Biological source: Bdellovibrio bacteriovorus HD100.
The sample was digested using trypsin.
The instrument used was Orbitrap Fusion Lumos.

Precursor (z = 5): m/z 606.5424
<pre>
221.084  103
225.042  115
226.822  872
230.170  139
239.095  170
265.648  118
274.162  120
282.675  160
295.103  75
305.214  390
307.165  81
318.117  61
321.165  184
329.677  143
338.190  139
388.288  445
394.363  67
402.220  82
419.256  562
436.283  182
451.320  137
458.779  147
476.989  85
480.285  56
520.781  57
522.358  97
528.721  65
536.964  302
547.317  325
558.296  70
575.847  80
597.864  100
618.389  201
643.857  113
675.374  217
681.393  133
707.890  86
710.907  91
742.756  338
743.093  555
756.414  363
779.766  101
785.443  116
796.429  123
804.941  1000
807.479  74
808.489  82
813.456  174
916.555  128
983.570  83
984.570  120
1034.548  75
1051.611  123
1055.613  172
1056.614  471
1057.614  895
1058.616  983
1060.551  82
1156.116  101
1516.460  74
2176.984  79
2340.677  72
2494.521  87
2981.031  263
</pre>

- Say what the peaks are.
    305.214 whole tag
  419.256 b1
  458.779 y5^2
  536.964 y11^3
  547.317 b2
  618.389 GQK(+304.21) internal
  643.857 y8^2
  675.374 b3
  707.890 y9^2
  710.907 b7^2
  742.756 y14^3
  743.093 y14^3 iso1
  756.414 y10^2
  785.443 y15^3
  796.429 y11-NH3^2
  804.941 y11^2
  916.555 y5

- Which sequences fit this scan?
  (+304.21)-NQQQGQK(+304.21)PPQNQQPK(+304.21)PDR (firm, 99%)

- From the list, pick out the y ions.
  y5, y8, y9, y10, y11, y14 and y15.

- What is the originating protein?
  2Fe-2S ferredoxin-type domain-containing protein (Bd1190, Q6MNQ1), residues 247 to 264.

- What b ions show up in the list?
  b1, b2, b3 and b7.